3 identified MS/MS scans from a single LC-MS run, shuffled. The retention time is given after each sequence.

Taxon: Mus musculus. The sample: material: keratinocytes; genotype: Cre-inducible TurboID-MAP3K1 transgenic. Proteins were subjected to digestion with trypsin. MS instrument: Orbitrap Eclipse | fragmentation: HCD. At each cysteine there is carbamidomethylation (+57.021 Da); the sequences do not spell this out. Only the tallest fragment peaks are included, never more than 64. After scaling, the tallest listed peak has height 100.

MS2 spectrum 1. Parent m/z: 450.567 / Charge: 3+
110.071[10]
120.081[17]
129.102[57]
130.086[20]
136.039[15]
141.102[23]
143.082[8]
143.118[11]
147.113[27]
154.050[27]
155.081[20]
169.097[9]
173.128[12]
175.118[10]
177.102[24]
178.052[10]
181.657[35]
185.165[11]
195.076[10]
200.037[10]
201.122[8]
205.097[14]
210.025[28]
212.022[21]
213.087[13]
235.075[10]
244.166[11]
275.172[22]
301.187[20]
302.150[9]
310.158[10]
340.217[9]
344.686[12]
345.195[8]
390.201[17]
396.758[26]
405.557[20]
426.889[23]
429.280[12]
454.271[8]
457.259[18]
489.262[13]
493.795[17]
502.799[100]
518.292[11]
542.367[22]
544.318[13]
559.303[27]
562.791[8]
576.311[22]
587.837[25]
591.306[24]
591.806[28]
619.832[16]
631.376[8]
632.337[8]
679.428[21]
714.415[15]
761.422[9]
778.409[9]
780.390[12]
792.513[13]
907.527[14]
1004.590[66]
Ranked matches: {"APGFAQM[Oxidation]LKDGAK": "high, 99%"}
Peak labels:
| m/z | ion |
|---|---|
| 120.081 | imm(F) |
| 129.102 | y(1)-H2O+ |
| 130.086 | y(1)-NH3+ |
| 141.102 | a(2)+ |
| 147.113 | y(1)+ |
| 169.097 | b(2)+ |
| 201.122 | y(2)-NH3+ |
| 275.172 | y(3)+ |
| 390.201 | y(4)+ |
| 426.889 | y(12)+++ |
| 457.259 | y(9)-CH4SO++ |
| 489.262 | y(9)++ |
| 518.292 | y(5)+ |
| 559.303 | y(11)-CH4SO++ |
| 562.791 | y(10)++ |
| 591.306 | y(11)++ |
| 591.806 | y(11)++ 13C |
| 631.376 | y(6)+ |
| 714.415 | y(7)-CH4SO+ |
| 778.409 | y(7)+ |
Eluted at 27.1 min

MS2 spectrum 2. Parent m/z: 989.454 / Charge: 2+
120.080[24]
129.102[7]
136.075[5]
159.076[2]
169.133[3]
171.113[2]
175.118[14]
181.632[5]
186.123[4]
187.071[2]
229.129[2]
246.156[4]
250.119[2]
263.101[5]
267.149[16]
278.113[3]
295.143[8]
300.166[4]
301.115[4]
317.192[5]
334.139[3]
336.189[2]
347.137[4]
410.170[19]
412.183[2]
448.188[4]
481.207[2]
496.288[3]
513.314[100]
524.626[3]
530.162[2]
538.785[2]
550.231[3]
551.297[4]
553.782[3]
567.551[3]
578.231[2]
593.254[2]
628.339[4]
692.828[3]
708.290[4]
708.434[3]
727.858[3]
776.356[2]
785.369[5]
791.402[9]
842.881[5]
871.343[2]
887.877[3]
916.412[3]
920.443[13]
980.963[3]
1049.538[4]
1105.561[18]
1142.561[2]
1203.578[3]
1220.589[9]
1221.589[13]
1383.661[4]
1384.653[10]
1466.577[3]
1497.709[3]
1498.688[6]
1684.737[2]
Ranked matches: {"FFDANYDGKEYDPVAAR": "high, 99%"}
Peak labels:
| m/z | ion |
|---|---|
| 120.080 | imm(F) |
| 136.075 | imm(Y) |
| 159.076 | int DA-CO |
| 171.113 | int VA |
| 175.118 | y(1)+ |
| 186.123 | int GK |
| 187.071 | int DA |
| 229.129 | y(2)-NH3+ |
| 246.156 | y(2)+ |
| 250.119 | int NY-CO |
| 263.101 | int FD |
| 267.149 | a(2)+ |
| 278.113 | int NY |
| 295.143 | b(2)+ |
| 300.166 | y(3)-NH3+ |
| 301.115 | int DAN |
| 317.192 | y(3)+ |
| 334.139 | int FDA |
| 410.170 | b(3)+ |
| 481.207 | b(4)+ |
| 496.288 | y(5)-NH3+ |
| 513.314 | y(5)+ |
| 628.339 | y(6)+ |
| 776.356 | y(14)-NH3++ |
| 791.402 | y(7)+ |
| 920.443 | y(8)+ |
| 1105.561 | y(10)+ |
| 1220.589 | y(11)+ |
| 1221.589 | y(11)+ 13C |
| 1383.661 | y(12)+ |
Eluted at 39.0 min

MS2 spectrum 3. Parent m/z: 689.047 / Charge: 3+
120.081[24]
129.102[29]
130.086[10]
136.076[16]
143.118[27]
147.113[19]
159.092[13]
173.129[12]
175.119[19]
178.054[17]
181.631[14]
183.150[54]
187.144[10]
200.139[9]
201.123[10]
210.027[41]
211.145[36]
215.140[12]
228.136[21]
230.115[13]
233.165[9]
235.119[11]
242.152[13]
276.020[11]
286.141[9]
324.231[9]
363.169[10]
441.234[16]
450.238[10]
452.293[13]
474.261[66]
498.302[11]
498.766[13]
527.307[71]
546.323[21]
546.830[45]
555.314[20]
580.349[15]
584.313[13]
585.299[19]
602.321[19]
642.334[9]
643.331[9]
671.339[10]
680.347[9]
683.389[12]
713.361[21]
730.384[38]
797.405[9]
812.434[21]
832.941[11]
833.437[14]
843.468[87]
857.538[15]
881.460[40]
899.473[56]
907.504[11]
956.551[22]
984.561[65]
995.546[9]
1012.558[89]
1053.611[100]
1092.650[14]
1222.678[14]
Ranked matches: {"GLDRLQESLPILQQPTEK": "high, 99%"}
Peak labels:
| m/z | ion |
|---|---|
| 129.102 | y(1)-H2O+ |
| 130.086 | y(1)-NH3+ |
| 143.118 | a(2)+ |
| 147.113 | y(1)+ |
| 183.150 | int LP-CO |
| 211.145 | int LP |
| 242.152 | int LQ |
| 286.141 | b(3)+ |
| 324.231 | int LPI |
| 441.234 | b(8)-H2O++ |
| 450.238 | b(8)++ |
| 452.293 | int PILQ |
| 474.261 | y(4)+ |
| 527.307 | y(9)++ |
| 555.314 | b(10)++ |
| 580.349 | int PILQQ |
| 584.313 | y(5)-H2O+ |
| 585.299 | y(5)-NH3+ |
| 602.321 | y(5)+ |
| 683.389 | b(6)+ |
| 713.361 | y(6)-NH3+ |
| 730.384 | y(6)+ |
| 812.434 | b(7)+ |
| 843.468 | y(7)+ |
| 881.460 | b(8)-H2O+ |
| 899.473 | b(8)+ |
| 956.551 | y(8)+ |
| 984.561 | a(9)+ |
| 995.546 | y(17)-H2O++ |
| 1012.558 | b(9)+ |
| 1053.611 | y(9)+ |
| 1222.678 | b(11)+ |
Eluted at 46.4 min